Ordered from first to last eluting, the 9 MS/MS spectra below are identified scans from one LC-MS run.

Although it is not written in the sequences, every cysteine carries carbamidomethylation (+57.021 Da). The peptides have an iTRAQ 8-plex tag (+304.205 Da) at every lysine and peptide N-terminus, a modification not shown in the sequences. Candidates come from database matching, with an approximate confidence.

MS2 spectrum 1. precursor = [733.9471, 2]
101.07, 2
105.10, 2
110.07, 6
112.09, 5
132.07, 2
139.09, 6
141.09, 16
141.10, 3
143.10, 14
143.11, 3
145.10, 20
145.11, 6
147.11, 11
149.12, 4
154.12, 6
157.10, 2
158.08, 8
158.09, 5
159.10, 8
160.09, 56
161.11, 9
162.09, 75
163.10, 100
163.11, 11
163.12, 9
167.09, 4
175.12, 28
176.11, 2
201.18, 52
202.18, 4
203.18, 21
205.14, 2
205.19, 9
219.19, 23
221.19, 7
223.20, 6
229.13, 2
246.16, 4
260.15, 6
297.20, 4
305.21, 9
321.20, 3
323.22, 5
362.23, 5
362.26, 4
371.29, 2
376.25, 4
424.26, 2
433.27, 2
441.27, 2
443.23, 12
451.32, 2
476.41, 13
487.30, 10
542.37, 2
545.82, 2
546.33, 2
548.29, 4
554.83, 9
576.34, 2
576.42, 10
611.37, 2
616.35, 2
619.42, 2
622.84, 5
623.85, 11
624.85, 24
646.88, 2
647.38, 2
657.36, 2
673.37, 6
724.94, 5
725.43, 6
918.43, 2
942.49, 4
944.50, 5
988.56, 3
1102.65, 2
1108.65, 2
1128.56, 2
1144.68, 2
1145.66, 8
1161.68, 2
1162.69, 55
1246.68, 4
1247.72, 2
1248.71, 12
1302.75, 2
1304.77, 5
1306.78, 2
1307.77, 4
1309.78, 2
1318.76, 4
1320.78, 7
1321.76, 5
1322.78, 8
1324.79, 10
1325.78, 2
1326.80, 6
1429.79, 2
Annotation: immonium Q 101.07; immonium R-NH3 112.09; y1-NH3 158.09; y1 175.12; y2-NH3 229.13; y2 246.16; tag ion 305.21; b1 362.23; y4 487.30; b5-H2O²⁺ 545.82; b5-NH3²⁺ 546.33; b5²⁺ 554.83; b6²⁺ 611.37; y5 616.35; b7²⁺ 646.88; b7²⁺ 13C 647.38; y6 673.37; p-H2O²⁺ 724.94; p-NH3²⁺ 725.43; b5 1108.65
Putative peptide: GKGEQIAR [90%]
Calculated monoisotopic mass: 1465.8826 Da; Matched intensity: 12%; Precursor neutral mass: 1465.880 Da

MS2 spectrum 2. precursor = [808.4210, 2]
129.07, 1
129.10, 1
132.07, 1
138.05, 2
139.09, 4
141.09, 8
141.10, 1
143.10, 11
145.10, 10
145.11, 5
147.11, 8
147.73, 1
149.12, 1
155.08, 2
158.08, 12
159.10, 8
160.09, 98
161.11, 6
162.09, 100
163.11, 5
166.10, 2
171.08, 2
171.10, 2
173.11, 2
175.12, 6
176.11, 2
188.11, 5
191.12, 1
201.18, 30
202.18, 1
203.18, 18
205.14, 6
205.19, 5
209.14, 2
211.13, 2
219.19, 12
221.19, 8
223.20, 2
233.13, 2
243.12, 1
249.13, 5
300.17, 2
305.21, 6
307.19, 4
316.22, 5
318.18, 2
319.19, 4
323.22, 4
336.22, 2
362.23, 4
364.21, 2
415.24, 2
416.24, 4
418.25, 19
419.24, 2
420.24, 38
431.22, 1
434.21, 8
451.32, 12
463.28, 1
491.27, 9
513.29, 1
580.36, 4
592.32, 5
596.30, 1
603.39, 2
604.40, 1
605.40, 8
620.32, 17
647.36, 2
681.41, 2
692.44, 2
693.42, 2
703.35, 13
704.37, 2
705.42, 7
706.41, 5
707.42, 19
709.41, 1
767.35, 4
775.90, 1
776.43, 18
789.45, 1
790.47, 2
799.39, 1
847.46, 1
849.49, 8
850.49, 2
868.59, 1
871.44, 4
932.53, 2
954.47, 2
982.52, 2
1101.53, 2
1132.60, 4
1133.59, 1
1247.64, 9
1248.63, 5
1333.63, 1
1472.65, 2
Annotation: tag ion 305.21; b1 420.24; y1 451.32; a2 463.28; b2 491.27; y2 580.36; a3 592.32; b3 620.32; y3 681.41; b4-CH4SO 703.35; b4 767.35; p-CH4SO²⁺ 776.43; y5 849.49; b6-CH4SO 871.44; y6-CH4SO 932.53; b8-CH4SO 1101.53
Putative peptide: DAEM[+15.9949]PATEK [90%]
Calculated monoisotopic mass: 1614.8384 Da; Matched intensity: 21%; Precursor neutral mass: 1614.827 Da

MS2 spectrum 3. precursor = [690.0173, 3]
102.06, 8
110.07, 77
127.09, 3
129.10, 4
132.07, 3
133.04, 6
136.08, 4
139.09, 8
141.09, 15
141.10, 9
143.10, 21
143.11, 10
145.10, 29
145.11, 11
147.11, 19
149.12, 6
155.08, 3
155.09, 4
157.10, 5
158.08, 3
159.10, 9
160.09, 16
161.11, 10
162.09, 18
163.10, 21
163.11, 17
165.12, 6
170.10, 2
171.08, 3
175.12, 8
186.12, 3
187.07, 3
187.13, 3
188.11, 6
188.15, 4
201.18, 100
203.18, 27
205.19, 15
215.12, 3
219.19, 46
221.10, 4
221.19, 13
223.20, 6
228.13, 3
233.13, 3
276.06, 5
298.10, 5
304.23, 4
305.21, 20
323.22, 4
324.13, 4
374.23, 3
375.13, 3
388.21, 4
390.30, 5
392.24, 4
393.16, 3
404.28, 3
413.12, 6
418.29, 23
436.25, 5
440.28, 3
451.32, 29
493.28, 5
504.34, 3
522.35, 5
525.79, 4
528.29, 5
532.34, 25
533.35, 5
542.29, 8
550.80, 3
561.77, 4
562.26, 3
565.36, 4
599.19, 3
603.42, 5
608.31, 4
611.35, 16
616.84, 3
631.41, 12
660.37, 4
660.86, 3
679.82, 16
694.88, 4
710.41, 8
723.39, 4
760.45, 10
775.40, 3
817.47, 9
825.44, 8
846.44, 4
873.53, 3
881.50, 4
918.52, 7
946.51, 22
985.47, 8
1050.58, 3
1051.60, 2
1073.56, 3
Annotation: immonium E 102.06; immonium H 110.07; immonium C(cam) 133.04; tag ion 305.21; int GEH 324.13; int CDV 375.13; a1 390.30; int HCD 413.12; b1 418.29; y1 451.32; a2 504.34; b2 532.34; b7²⁺ 542.29; y6²⁺ 561.77; a3 603.42; y2 611.35; b3 631.41; b9²⁺ 679.82; y3 710.41; b4 760.45; b5 817.47; y4 825.44; a6 918.52; b6 946.51; y5 985.47
Putative peptide: LNVEGEHCDVCK [99%]
Calculated monoisotopic mass: 2067.0339 Da; Matched intensity: 35%; Precursor neutral mass: 2067.030 Da

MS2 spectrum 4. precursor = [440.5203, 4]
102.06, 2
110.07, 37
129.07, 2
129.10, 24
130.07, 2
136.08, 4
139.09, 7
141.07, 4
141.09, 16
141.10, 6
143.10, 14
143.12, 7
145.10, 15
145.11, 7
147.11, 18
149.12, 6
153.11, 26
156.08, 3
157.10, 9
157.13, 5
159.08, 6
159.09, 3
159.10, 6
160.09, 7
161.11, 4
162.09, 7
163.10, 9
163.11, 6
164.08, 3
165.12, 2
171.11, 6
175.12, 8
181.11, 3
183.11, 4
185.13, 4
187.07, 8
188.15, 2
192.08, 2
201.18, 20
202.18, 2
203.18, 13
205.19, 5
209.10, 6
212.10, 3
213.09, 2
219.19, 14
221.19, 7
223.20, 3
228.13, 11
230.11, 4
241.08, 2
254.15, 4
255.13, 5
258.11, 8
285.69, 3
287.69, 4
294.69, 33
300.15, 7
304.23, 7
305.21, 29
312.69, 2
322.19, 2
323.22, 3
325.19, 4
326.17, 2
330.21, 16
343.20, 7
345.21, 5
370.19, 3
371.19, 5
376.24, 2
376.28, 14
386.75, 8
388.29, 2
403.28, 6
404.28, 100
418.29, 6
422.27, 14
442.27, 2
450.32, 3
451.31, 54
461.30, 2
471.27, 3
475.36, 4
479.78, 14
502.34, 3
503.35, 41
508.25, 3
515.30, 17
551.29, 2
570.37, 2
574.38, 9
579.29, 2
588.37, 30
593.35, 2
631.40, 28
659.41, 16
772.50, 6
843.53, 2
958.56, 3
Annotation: immonium H 110.07; y2²⁺ 294.69; tag ion 305.21; int LAH 322.19; y3²⁺ 330.21; b1 376.24; y4²⁺ 386.75; y1 451.31; y2 588.37; y3 659.41; y4 772.50; b6 843.53
Putative peptide: ALGSLPSGLAHK [95%]
Calculated monoisotopic mass: 1758.0613 Da; Matched intensity: 25%; Precursor neutral mass: 1758.052 Da

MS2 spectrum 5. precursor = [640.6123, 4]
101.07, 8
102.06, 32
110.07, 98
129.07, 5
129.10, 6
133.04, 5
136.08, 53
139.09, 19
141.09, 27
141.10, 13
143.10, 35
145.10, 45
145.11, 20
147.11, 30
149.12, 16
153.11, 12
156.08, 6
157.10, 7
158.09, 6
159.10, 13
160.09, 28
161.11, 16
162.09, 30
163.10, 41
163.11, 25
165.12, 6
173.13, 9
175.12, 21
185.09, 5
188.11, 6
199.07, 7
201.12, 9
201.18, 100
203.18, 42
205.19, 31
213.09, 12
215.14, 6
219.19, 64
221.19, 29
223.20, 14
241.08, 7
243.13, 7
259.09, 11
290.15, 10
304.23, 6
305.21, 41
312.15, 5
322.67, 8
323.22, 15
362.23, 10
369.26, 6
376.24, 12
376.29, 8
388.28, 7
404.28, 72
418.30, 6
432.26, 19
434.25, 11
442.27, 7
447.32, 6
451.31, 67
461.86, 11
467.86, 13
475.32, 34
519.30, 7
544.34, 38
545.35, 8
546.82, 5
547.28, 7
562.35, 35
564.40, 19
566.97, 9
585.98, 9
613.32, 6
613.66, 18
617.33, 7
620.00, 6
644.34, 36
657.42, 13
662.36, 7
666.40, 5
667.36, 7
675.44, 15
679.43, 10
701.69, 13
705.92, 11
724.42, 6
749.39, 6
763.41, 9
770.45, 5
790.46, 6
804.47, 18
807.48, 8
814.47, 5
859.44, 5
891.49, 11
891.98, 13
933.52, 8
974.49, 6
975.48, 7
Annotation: immonium Q 101.07; immonium E 102.06; tag ion 305.21; a1 376.29; b1 404.28; a2 447.32; y1 451.31; b2 475.32; b3-H2O 544.34; b3 562.35; y2 564.40; b4-H2O 657.42; b4 675.44; y3 679.43; y7²⁺ 705.92; y8²⁺ 770.45; y4-NH3 790.46; b5 804.47; y4 807.48; b6 933.52
Putative peptide: VASLEESEGNKQDLK [99%]
Calculated monoisotopic mass: 2558.4320 Da; Matched intensity: 26%; Precursor neutral mass: 2558.420 Da

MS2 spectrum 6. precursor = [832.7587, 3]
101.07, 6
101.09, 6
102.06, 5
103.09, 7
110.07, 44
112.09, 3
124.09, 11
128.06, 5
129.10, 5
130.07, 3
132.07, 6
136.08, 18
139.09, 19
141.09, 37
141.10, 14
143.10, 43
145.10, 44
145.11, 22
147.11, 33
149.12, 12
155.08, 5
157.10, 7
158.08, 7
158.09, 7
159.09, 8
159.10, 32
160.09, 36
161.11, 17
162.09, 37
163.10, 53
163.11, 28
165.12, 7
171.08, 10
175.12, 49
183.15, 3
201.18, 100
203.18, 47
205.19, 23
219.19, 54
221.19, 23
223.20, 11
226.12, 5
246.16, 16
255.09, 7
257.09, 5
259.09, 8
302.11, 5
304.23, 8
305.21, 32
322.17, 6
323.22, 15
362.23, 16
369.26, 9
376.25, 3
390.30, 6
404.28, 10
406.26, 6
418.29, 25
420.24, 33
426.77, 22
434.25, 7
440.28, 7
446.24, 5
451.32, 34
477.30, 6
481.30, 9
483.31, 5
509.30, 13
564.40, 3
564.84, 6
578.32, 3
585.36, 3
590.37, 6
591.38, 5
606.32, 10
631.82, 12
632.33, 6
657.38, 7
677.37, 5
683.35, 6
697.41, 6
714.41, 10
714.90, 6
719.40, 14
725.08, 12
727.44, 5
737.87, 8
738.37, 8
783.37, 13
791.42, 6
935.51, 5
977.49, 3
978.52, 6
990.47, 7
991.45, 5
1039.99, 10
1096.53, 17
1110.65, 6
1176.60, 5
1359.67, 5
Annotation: immonium Q 101.07; immonium E 102.06; immonium H 110.07; immonium R-NH3 112.09; immonium Y 136.08; y1-NH3 158.09; y1 175.12; a1 390.30; b1 418.29; y10²⁺ 631.82; y6 677.37; y12²⁺ 737.87; y12²⁺ 13C 738.37; y8 977.49; y17²⁺ 990.47; y18²⁺ 1039.99; y11-H2O 1359.67
Putative peptide: IVSSAMEPDREYHFGQAVR [90%]
Calculated monoisotopic mass: 2495.2534 Da; Matched intensity: 15%; Precursor neutral mass: 2495.254 Da

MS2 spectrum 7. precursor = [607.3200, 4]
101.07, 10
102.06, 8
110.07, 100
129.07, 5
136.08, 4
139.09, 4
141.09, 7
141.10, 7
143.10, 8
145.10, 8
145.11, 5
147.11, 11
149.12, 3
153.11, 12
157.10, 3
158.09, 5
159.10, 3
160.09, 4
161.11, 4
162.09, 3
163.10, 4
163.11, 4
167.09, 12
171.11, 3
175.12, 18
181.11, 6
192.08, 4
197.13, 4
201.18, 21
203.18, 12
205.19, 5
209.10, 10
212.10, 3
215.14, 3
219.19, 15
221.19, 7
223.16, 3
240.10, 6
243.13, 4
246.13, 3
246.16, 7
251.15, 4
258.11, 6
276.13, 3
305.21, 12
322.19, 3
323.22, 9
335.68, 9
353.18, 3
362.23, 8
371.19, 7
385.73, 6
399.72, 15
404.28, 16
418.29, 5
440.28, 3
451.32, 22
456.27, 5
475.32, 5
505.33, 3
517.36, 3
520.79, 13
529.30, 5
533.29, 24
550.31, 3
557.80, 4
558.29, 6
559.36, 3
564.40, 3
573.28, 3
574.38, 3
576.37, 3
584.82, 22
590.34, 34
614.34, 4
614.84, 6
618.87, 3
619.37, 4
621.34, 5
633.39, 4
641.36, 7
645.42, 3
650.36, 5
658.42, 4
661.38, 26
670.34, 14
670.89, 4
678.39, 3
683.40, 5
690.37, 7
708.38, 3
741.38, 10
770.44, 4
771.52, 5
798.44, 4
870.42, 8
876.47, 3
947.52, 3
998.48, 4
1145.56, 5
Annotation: immonium Q 101.07; immonium E 102.06; immonium H 110.07; y1-NH3 158.09; int VA 171.11; y1 175.12; int AH-CO 181.11; int AH 209.10; int LE-CO 215.14; int HL-CO 223.16; int EQ-H2O 240.10; int LE 243.13; y2 246.16; int HL 251.15; int EQ 258.11; int FQ 276.13; int AHL 322.19; y6²⁺ 335.68; b1 362.23; y7²⁺ 371.19; b5²⁺ 399.72; b6²⁺ 456.27; b2 475.32; b7²⁺ 520.79; y5 533.29; y10²⁺ 573.28; b8²⁺ 584.82; b3 590.34; a4 633.39; b9²⁺ 641.36; b4 661.38; y6 670.34; y7 741.38; a5 770.44; b5 798.44; y8 870.42; y9 998.48; y10 1145.56
Putative peptide: GLDAHLEQIFQEAHGMVAR [99%]
Calculated monoisotopic mass: 2425.2479 Da; Matched intensity: 54%; Precursor neutral mass: 2425.251 Da

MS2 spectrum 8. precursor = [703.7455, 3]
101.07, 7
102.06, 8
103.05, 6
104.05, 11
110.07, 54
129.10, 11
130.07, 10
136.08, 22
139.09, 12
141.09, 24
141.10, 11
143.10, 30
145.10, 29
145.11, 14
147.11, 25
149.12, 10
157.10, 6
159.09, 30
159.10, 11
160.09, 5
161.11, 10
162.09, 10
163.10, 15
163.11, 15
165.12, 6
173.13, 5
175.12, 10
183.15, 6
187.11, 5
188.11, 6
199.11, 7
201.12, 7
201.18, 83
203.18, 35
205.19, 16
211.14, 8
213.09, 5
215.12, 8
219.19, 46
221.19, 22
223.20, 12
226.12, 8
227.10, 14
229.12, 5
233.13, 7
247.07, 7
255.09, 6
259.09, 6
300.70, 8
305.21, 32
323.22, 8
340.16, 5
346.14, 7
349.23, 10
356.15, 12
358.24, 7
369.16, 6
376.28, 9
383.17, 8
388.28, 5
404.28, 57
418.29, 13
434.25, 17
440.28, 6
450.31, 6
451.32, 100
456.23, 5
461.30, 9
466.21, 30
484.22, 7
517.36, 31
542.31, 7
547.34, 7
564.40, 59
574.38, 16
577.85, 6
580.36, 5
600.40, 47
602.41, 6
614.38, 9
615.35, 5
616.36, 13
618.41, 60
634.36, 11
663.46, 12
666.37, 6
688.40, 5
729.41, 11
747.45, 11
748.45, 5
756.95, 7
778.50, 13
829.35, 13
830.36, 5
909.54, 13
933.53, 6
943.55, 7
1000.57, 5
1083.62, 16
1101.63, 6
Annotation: immonium M 104.05; tag ion 305.21; a1 376.28; int PPMG 383.17; b1 404.28; y1 451.32; int PPMGT 484.22; b2 517.36; y2 564.40; b3-H2O 600.40; b3 618.41; y3 663.46; y4 778.50; y5 909.54; b6 943.55; b7 1000.57; b8-H2O 1083.62; b8 1101.63
Putative peptide: VLTPPMGTVMDVLK [99%]
Calculated monoisotopic mass: 2108.2199 Da; Matched intensity: 32%; Precursor neutral mass: 2108.215 Da

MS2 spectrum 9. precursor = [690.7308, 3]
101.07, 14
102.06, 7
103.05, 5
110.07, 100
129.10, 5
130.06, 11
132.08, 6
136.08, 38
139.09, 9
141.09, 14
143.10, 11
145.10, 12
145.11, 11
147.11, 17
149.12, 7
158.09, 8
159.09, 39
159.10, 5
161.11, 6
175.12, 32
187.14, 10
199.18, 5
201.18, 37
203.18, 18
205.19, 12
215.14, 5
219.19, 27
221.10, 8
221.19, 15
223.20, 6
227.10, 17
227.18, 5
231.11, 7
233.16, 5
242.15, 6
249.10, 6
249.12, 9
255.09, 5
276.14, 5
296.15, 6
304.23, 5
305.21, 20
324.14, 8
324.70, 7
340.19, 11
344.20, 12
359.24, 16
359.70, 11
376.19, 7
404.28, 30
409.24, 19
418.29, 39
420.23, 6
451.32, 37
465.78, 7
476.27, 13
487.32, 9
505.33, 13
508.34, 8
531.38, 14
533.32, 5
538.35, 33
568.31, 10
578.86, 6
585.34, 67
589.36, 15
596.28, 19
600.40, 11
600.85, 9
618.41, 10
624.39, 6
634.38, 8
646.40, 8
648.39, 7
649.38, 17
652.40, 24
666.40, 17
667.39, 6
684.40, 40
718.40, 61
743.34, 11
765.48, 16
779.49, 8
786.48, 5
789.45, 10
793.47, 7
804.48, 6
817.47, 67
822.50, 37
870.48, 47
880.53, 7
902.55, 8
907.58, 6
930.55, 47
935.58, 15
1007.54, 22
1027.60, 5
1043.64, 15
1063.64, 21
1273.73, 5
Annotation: immonium Q 101.07; immonium E 102.06; immonium H 110.07; y1-NH3 158.09; immonium W 159.09; y1 175.12; int PEL 340.19; y3 359.24; b1 404.28; b2-H2O 487.32; b2 505.33; y9²⁺ 568.31; y5 585.34; b8²⁺ 600.85; b3-H2O 634.38; b3 652.40; y6 684.40; b4 765.48; b5-H2O 804.48; b5 822.50; y7 870.48; b6 935.58; y8 1007.54; b7 1063.64
Putative peptide: VTFLGLQHWVPELAR [99%]
Calculated monoisotopic mass: 2069.1729 Da; Matched intensity: 37%; Precursor neutral mass: 2069.171 Da

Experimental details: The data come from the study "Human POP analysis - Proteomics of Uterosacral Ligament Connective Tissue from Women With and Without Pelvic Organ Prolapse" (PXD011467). The sample comes from Homo sapiens. The study looks for proteins that differ in uterosacral ligament connective tissue between women with pelvic organ prolapse and control women. Tissue from four prolapse patients and four controls was labelled with iTRAQ, and the labelled samples were pooled and analysed together; candidates were checked by western blot. Conditions of this sample: material: uterosacral ligament connective tissue. Digestion of the proteins employed trypsin. Tandem mass spectra were obtained on Q Exactive.